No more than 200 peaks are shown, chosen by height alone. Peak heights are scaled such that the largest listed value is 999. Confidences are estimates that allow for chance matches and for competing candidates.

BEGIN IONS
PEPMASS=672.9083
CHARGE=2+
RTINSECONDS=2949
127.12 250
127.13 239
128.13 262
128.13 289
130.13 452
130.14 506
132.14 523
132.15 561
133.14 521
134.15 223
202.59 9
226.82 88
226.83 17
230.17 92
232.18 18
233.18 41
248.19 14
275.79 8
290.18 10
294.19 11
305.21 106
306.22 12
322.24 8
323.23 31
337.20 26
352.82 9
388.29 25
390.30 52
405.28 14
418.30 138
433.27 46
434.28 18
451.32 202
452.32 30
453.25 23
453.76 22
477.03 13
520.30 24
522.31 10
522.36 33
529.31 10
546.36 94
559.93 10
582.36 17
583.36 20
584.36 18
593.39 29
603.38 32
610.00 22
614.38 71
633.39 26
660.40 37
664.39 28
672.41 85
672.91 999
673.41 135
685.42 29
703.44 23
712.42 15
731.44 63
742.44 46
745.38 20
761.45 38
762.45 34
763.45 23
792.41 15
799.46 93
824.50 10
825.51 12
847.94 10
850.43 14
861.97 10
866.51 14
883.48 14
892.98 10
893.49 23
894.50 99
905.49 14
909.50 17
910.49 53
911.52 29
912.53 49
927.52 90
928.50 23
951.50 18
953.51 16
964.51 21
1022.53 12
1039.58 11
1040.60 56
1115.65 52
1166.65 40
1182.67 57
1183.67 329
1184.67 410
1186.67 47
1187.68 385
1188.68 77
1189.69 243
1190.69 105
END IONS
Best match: (tmtpro)-LQGGAYK(tmtpro)
ID confidence: secure
Lower-ranked matches: none close
Modified residues: a TMTpro tag on the N-terminus and a TMTpro tag on K7
Chemical formula: C49[13C]14H103N11[15N]4O16
Theoretical neutral mass: 1343.8058 Da
Error: -2.8 ppm
Bond coverage: 6 of 6
Protein match: Xaa-Pro aminopeptidase (B9G79_11905, A0A1Z3N9S9)
Protein positions: 110-116
Protein's organism: Bdellovibrio bacteriovorus
Assigned peaks:
- 127.12: reporter
- 127.13: reporter
- 128.13: reporter
- 128.13: reporter
- 130.13: reporter
- 130.14: reporter
- 132.14: reporter
- 132.15: reporter
- 133.14: reporter
- 134.15: reporter
- 305.21: whole tag
- 306.22: whole tag isotope
- 390.30: a1
- 418.30: b1
- 451.32: y1
- 452.32: y1 isotope
- 546.36: b2
- 603.38: b3
- 614.38: y2
- 660.40: b4
- 664.39: prec-NH3 2+
- 672.91: prec 2+
- 673.41: prec 2+ isotope
- 685.42: y3
- 703.44: a5
- 731.44: b5
- 742.44: y4
- 799.46: y5
- 866.51: a6
- 894.50: b6
- 910.49: y6-NH3
- 927.52: y6

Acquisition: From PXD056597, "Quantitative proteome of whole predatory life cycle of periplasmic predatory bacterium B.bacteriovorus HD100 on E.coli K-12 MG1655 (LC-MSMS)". This one is from Bdellovibrio bacteriovorus HD100. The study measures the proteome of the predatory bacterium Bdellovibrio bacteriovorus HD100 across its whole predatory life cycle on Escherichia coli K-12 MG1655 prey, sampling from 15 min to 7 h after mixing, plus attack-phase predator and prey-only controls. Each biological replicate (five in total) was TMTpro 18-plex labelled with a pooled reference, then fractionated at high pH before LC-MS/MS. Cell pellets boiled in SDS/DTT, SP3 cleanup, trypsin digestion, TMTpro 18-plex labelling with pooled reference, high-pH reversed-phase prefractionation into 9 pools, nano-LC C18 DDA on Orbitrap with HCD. Proteins were subjected to digestion with trypsin. The peptides were measured on Orbitrap Fusion Lumos.